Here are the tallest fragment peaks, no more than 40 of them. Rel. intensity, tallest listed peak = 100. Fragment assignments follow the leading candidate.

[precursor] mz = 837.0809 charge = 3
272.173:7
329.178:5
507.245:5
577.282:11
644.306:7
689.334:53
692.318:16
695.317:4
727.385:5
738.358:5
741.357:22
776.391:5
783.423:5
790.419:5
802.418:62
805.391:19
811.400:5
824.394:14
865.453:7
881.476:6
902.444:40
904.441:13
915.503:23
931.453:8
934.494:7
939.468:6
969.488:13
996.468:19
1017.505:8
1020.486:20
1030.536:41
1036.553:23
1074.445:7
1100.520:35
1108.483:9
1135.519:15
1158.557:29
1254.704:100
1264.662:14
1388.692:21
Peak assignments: 805.391: y7, 902.444: y8 +P, 1030.536: y9 +K, 811.400: y14^2, 939.468: y17^2 +QGA, 1017.505: b9-18
Shortlist: {"EFELLQGAFDSLEKPC[Carbamidomethyl]SPLSNK": "possible, 60%"}

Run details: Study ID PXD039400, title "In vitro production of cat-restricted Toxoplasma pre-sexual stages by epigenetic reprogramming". Species in the dataset: Homo sapiens and Toxoplasma gondii RH. The digesting enzyme was trypsin. Mass spectrometer: Q Exactive HF.